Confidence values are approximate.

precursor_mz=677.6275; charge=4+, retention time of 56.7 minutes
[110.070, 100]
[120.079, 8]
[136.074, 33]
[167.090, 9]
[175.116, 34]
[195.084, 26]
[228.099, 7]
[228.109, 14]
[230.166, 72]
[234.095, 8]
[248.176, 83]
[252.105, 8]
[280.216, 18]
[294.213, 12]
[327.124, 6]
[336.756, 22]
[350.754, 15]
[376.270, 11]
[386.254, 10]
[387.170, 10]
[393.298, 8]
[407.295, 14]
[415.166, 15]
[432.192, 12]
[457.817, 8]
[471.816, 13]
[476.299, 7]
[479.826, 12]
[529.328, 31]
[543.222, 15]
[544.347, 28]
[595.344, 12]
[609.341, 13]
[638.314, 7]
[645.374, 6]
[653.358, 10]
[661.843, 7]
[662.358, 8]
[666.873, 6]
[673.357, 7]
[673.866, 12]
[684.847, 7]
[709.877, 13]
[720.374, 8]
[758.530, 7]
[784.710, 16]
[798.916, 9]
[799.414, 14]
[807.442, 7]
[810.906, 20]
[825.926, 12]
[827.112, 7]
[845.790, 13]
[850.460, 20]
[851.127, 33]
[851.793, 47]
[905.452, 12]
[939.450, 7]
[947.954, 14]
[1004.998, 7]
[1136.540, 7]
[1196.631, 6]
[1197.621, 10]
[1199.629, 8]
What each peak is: 175.116 [y1], 758.530 [y4], 479.826 [y6²⁺], 544.347 [y7²⁺], 645.374 [y9²⁺], 825.926 [y12²⁺], 947.954 [y14²⁺], 294.213 [b1²⁺], 350.754 [b2²⁺], 407.295 [b3²⁺], 471.816 [b4²⁺], 529.328 [b5²⁺], 609.341 [b6²⁺], 709.877 [b8²⁺], 810.906 [b10²⁺], 807.442 [b15³⁺], 939.450 [y14-NH3²⁺], 230.166 [whole tag]
What it could be:
1. (+229.16)-K(+229.16)IIEDC(+57.02)SNSDETVK(+229.16)LLR (near certain, 99%)
Chemical formula: C108[13C]12H206N27[15N]3O37S
Error: -14.2 ppm
Share of listed intensity explained: 31%
Backbone bonds with an ion: 12 of 16
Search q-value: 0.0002
From protein: Ubiquitin carboxyl-terminal hydrolase 9X (Usp9x, P70398)
Organism: Mus musculus
Stretches of unproven order: S7-N8, S9-D10, T12-V13, K14-L15

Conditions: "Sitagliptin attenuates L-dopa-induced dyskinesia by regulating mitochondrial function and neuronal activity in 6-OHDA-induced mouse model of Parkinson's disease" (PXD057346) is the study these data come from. The sample was obtained from Mus musculus. Conditions of this sample: run type: fraction series; material: striatum; mixed conditions: vehicle + L-dopa and sitagliptin + L-dopa; fraction: fraction 05. Proteolytic enzyme: trypsin. Peptides were fragmented with HCD and the spectra were recorded on Orbitrap Exploris 240.